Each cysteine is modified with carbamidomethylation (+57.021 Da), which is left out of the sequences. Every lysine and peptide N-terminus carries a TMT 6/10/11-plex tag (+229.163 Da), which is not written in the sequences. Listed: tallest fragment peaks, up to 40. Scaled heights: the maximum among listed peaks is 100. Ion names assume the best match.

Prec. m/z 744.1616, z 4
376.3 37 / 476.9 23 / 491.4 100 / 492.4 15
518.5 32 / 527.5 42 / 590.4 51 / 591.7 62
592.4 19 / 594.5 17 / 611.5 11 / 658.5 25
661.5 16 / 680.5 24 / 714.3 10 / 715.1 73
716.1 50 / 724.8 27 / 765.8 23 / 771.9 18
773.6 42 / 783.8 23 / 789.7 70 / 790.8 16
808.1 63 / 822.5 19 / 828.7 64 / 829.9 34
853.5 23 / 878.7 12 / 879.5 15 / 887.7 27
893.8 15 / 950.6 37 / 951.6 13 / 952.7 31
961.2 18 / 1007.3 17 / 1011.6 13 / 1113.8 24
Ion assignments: y1 = 376.3 | y2 = 491.4 | y2 isotope = 492.4 | y3 = 590.4 | b4 = 611.5 | b10++ = 658.5 | y4 = 661.5 | y11++ = 680.5 | y13++ = 773.6 | b13++ = 808.1 | b6 = 853.5 | y15-H2O++ = 878.7 | y15++ = 887.7 | b16++ = 950.6 | b7 = 952.7 | y16++ = 961.2 | b17++ = 1007.3 | y17++ = 1011.6 | b19++ = 1113.8
Rank 1: GVPQIEVTFDIDAN[Deamidated]GILNVSAVDK (0.95)
Modifications: deamidation on N14 | Molecular formula: C127[13C]8H219N29[15N]2O43 | Share of listed intensity explained: 47% | Cleavages seen: 15 of 23 | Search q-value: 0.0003 | Species: Homo sapiens | Precursor neutral mass: 2972.617 Da | Residues the ladder does not order: G1-Q4, I5-E6, D12-A13, N14-I16, N18-V19

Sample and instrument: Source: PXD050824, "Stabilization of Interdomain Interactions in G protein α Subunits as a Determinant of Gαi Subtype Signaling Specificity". Material from Homo sapiens was analysed. Enzyme used for proteolysis: trypsin. Data were collected with CID fragmentation on Orbitrap Fusion. Low-resolution MS/MS; allow 0.5 m/z on fragment masses.